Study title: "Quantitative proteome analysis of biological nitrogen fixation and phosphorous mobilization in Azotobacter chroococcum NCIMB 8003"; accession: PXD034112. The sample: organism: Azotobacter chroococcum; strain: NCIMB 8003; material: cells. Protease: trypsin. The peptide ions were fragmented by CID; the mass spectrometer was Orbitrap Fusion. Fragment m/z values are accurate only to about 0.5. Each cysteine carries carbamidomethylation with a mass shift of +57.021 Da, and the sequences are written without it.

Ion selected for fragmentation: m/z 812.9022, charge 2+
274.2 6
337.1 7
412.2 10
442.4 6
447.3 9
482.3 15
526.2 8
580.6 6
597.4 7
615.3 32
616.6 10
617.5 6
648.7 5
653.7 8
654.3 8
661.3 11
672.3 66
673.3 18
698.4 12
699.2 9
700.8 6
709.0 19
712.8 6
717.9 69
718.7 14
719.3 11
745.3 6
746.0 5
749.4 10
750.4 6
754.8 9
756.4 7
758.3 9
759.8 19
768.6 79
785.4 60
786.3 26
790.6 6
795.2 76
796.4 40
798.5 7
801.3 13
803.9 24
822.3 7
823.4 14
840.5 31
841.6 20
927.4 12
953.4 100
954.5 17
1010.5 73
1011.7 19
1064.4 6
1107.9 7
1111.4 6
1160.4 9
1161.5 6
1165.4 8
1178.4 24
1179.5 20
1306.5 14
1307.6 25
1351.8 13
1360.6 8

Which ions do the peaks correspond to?
m/z 274.2: b2
m/z 442.4: b4-H2O
m/z 447.3: y4
m/z 597.4: y6-H2O
m/z 615.3: y6
m/z 654.3: y7-H2O
m/z 672.3: y7
m/z 673.3: y7 isotope
m/z 698.4: b6
m/z 717.9: b14++
m/z 756.4: y15++
m/z 768.6: b15++
m/z 785.4: b7
m/z 786.3: b7 isotope
m/z 803.9: precursor-H2O++
m/z 822.3: y9-H2O
m/z 823.4: y9-NH3
m/z 840.5: y9
m/z 841.6: y9 isotope
m/z 927.4: y10
m/z 953.4: b9
m/z 954.5: b9 isotope
m/z 1010.5: b10
m/z 1064.4: y11
m/z 1160.4: b12-H2O
m/z 1161.5: b12-H2O isotope
m/z 1165.4: y12
m/z 1178.4: b12
m/z 1179.5: b12 isotope
m/z 1306.5: b13
m/z 1351.8: y14

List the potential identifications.
LCSVTHSPAGPAQQTA
Match confidence: 99%

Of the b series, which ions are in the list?
b2, b6, b7, b9, b10, b12, b13, b14 and b15.

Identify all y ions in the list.
y4, y6, y7, y9, y10, y11, y12, y14 and y15.

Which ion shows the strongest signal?
Identity of m/z 953.4: b9 - the first 9 residues (LCSVTHSPA), charge 1+.